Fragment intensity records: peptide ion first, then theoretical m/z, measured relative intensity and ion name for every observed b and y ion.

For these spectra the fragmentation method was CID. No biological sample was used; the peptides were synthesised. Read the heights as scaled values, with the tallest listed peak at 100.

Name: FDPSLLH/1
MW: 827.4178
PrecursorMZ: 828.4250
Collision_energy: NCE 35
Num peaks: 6
269.161 4 y2+
382.245 2 y3+
560.271 6 b5+
566.330 100 y5+
673.356 50 b6+
681.357 8 y6+

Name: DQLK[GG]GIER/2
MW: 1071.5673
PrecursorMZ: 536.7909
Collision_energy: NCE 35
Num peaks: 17
175.119 18 y1+
244.093 34 b2+
300.161 2 b4++
304.162 23 y2+
357.177 17 b3+
358.706 4 y5++
415.248 29 y6++
417.246 7 y3+
449.735 1 b7++
474.267 100 y4+
479.277 97 y7++
599.315 26 b4+
656.336 4 b5+
716.405 48 y5+
769.420 8 b6+
829.489 33 y6+
898.463 16 b7+

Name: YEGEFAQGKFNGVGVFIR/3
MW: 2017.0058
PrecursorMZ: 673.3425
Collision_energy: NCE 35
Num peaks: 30
293.113 10 b2+
350.135 2 b3+
431.251 1 y8++
435.271 5 y3+
479.177 5 b4+
534.340 4 y4+
568.832 2 y10++
591.361 32 y5+
597.343 12 y11++
626.246 4 b5+
636.288 4 b11++
661.372 18 y12++
664.799 8 b12++
690.430 4 y6+
697.283 24 b6+
714.333 7 b13++
742.844 1 b14++
747.451 8 y7+
770.425 33 y14++
792.378 4 b15++
825.341 5 b7+
834.946 5 y15++
861.494 4 y8+
863.457 100 y16++
865.912 3 b16++
882.363 1 b8+
922.454 1 b17++
927.979 4 y17++
1008.562 2 y9+
1010.458 3 b9+

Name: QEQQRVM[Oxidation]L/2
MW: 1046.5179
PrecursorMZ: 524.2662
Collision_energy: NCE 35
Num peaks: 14
258.108 16 b2+
279.137 100 y2+
378.206 47 y3+
385.201 3 b6++
386.167 24 b3+
395.716 16 y6++
458.719 96 b7++
460.237 4 y7++
534.307 76 y4+
662.365 48 y5+
670.327 12 b5+
769.395 40 b6+
790.424 37 y6+
919.467 1 y7+